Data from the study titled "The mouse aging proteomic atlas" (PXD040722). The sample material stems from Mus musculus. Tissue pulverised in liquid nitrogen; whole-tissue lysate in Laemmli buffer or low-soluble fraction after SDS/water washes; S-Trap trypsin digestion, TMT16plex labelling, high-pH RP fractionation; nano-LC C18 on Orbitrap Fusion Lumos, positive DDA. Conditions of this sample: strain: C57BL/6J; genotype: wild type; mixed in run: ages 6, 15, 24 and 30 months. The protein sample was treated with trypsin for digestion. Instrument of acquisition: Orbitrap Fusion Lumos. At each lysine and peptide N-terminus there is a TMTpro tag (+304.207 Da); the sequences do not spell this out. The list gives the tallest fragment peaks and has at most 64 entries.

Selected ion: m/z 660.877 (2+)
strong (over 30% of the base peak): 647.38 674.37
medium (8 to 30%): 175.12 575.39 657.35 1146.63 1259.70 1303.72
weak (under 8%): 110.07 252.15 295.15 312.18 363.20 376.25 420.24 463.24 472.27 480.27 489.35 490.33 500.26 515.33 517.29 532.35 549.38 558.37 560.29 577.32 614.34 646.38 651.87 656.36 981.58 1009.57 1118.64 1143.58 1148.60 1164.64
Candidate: ARDPPPAHR
Assignment confidence: secure
Next best: none found
Mods: only the fixed ones
Intensity explained: 76%
Bonds covered: 7 of 8
From protein: Mitochondrial carrier homolog 1 (Mtch1, Q791T5)
Position in protein: 40-48
Residues whose order the peaks leave open: P6-A7
Fragment annotation: immonium H 110.07; y1+ 175.12; y2-NH3+ 295.15; y2+ 312.18; int. PPPA 363.20; b1+ 376.25; y4-NH3+ 463.24; y4+ 480.27; int. PPPAH 500.26; b2-NH3+ 515.33; b2+ 532.35; y5-NH3+ 560.29; y5+ 577.32; b3+ 647.38; parent-H2O++ 651.87; y6-NH3+ 657.35; y6+ 674.37; a7+ 981.58; b7+ 1009.57; a8+ 1118.64; b8+ 1146.63